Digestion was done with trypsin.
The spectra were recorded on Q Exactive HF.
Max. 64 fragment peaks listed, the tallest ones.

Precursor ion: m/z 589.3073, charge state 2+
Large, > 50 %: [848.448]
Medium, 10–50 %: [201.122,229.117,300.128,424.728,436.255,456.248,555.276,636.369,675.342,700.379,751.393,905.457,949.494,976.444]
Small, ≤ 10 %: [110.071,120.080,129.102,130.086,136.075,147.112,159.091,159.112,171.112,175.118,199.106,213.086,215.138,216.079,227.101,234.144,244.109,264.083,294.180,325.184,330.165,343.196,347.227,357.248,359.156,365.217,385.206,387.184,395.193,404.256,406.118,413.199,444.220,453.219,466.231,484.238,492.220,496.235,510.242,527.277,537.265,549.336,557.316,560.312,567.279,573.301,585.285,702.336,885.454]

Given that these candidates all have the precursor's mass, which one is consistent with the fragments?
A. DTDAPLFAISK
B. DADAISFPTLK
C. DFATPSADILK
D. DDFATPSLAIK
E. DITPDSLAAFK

DITPDSLAAFK, choice E. The number of matched b and y ions is 3 for A, 1 for B, 1 for C, 1 for D and 12 for E.

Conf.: 0.99
Explained peaks: {"147.112": "y1 +K", "294.180": "y2 +F", "365.217": "y3 +A", "436.255": "y4 +A", "549.336": "y5 +L", "636.369": "y6 +S", "751.393": "y7 +D", "848.448": "y8 +P", "424.728": "y8 2+", "949.494": "y9 +T", "229.117": "b2 +DI", "330.165": "b3 +T", "129.102": "y1-H2O", "130.086": "y1-NH3", "201.122": "a2", "171.112": "int TP-CO", "199.106": "int TP", "213.086": "int PD", "215.138": "int IT", "343.196": "int SLAA", "387.184": "int DSLA", "413.199": "int PDSL", "484.238": "int PDSLA", "555.276": "int PDSLAA", "120.080": "imm. F"}